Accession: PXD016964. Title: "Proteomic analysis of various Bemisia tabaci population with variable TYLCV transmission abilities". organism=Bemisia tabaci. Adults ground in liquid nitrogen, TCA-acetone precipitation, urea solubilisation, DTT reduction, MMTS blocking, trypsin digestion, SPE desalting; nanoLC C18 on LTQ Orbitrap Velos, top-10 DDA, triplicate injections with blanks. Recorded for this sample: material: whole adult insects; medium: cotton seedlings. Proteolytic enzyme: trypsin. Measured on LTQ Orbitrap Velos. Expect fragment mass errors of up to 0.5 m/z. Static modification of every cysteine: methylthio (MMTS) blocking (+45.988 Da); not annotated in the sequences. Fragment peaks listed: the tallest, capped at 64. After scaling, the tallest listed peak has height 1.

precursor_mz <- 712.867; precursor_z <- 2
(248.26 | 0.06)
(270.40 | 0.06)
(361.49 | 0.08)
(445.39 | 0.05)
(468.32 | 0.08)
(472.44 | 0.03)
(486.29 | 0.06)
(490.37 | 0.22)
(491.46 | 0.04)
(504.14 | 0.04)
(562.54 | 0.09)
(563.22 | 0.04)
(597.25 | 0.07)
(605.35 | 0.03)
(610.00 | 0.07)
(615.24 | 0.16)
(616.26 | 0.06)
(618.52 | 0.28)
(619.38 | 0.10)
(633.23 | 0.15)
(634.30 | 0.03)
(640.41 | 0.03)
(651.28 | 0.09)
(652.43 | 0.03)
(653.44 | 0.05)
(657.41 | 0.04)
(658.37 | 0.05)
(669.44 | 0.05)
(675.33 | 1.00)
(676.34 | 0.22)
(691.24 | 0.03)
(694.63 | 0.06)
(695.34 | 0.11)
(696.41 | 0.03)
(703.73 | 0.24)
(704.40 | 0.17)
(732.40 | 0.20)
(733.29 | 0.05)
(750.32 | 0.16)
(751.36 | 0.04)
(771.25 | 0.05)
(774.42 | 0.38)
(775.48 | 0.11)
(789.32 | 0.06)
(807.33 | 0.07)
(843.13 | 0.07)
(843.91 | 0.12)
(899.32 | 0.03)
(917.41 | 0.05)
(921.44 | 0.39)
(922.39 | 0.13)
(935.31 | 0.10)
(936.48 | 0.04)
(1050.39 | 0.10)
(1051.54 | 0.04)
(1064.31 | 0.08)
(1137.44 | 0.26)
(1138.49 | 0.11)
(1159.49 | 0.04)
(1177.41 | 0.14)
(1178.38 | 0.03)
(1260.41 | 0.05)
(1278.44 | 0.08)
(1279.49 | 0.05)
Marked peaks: y2 248.26; y4 490.37; y5 618.52; y6 675.33; y7 774.42; y8 921.44; y9 1050.39; y10 1137.44; y12^2+ 669.44; b5 504.14; b6 651.28; b7 750.32; b8 807.33; b9 935.31; b10 1064.31; b11 1177.41; b12 1278.44; y6-H2O 657.41; y6-NH3 658.37; b5-H2O 486.29; b6-H2O 633.23; b7-H2O 732.40; b8-H2O 789.32; b9-H2O 917.41; b11-H2O 1159.49; b12-H2O 1260.41; precursor-H2O^2+ 703.73; y4 iso1 491.46; y5 iso1 619.38; b6-H2O iso1 634.30; b6 iso1 652.43; y6 iso1 676.34; b7-H2O iso1 733.29; b7 iso1 751.36; y7 iso1 775.48; y8 iso1 922.39; b9 iso1 936.48; y9 iso1 1051.54; y10 iso1 1138.49; b11 iso1 1178.38; b12 iso1 1279.49
Matches:
- STVSEFVGQELTK (confidence 0.99)
PTMs: none
Calculated mass: 1423.7195 Da
Explained intensity: 78%
Protein match: Electron transfer flavoprotein subunit alpha (BEMITA_LOCUS13043, A0A9P0AMY5)
Location: 199-211
Neutral mass: 1423.719 Da